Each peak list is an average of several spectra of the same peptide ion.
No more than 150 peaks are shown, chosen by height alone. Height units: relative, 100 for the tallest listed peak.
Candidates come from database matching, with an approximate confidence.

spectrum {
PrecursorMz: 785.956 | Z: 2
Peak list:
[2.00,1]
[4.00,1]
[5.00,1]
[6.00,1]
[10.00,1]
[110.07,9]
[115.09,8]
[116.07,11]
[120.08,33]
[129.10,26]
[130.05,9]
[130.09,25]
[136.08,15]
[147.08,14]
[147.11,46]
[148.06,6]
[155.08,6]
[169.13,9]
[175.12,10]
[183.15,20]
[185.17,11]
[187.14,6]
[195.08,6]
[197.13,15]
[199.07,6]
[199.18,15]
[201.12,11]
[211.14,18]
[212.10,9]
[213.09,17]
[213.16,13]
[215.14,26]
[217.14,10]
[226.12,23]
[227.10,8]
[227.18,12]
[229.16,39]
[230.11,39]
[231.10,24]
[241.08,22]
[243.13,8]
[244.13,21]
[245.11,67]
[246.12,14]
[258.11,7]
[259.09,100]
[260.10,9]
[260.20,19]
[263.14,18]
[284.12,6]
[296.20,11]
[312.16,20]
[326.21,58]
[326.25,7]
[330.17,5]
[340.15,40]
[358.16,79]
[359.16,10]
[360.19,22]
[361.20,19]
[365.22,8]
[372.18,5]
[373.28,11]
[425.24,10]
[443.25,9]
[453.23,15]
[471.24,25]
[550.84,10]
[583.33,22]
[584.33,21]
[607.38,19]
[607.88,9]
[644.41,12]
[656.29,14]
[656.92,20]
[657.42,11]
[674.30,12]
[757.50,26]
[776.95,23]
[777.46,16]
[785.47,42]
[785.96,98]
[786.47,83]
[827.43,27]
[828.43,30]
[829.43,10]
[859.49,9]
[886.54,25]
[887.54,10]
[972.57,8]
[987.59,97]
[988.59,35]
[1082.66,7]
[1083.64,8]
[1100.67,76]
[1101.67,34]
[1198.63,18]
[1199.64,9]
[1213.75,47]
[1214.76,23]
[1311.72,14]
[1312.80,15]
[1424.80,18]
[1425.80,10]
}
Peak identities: 147.11 y1, 260.20 y2, 373.28 y3, 644.41 y5, 757.50 y6, 886.54 y7, 987.59 y8, 1100.67 y9, 550.84 y9++, 1213.75 y10, 607.38 y10++, 656.92 y11++, 259.09 b2, 358.16 b3, 471.24 b4, 1198.63 b10, 1311.72 b11, 1424.80 b12, 129.10 y1-H2O, 130.09 y1-NH3, 1082.66 y9-H2O, 241.08 b2-H2O, 340.15 b3-H2O, 453.23 b4-H2O, 231.10 a2, 330.17 a3, 443.25 a4, 776.95 precursor-H2O++, 785.96 precursor++, 185.17 internal-VL-CO, 187.14 internal-LT-CO, 197.13 internal-LT-H2O, 199.18 internal-LL-CO, 213.16 internal-VL, 215.14 internal-LT, 227.18 internal-LL, 243.13 internal-EI, 326.25 internal-VLL, 260.10 b2 isotope, 359.16 b3 isotope, 607.88 y10++ isotope, 657.42 y11++ isotope, 777.46 precursor-H2O++ isotope, 786.47 precursor++ isotope, 887.54 y7 isotope, 988.59 y8 isotope, 1101.67 y9 isotope, 1199.64 b10 isotope, 1214.76 y10 isotope, 1425.80 b12 isotope
Plausible peptides:
1. EEVLLTEIRDLLK (0.99)
Theoretical neutral mass: 1569.8978 Da; Explained intensity: 61%; Cleavages seen: 10 of 12; From protein: Large-conductance mechanosensitive channel (mscL, P0A742); Residues: 118-130; Organism: Escherichia coli; Order not shown by the fragments: R9-D10

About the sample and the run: In terms of species, the sample is from Escherichia coli. Which fragmentation method? HCD.